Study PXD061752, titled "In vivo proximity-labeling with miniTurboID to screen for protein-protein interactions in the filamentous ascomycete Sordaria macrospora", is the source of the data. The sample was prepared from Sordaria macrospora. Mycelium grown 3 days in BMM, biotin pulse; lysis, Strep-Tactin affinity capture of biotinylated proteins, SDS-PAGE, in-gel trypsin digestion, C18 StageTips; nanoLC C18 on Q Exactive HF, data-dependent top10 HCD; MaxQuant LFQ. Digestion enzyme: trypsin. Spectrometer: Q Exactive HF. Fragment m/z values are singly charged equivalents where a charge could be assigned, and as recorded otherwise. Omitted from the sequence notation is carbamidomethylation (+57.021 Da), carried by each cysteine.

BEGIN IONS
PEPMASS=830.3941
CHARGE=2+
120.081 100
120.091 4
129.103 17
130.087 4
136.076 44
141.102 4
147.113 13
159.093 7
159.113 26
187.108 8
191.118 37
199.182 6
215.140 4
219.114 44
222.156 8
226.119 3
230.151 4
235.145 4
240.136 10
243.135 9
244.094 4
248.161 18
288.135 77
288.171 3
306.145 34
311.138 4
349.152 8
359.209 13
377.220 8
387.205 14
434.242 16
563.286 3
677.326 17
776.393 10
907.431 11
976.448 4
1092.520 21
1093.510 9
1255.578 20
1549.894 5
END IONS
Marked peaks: y1 147.113, y2 248.161, y3 434.242, y4 563.286, y5 677.326, y6 776.393, y7 907.431, y9 1092.520, y10 1255.578, b2 219.114, b3 306.145, y1-H2O 129.103, y1-NH3 130.087, y2-H2O 230.151, b3-H2O 288.135, b4-H2O 387.205, a2 191.118, SV-CO internal 159.113, SV internal 187.108, NE internal 244.094, YGQ internal 349.152, Imm-F 120.081, Imm-Y 136.076, Imm-W 159.093
Peptide: FASVYGQMVNEWTK [99%]
PTMs: none
Theoretical neutral mass: 1658.7763 Da
Error: -1.6 ppm
Matched intensity: 85%
Cleavages seen: 11 of 13
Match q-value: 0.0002
Precursor neutral mass: 1658.774 Da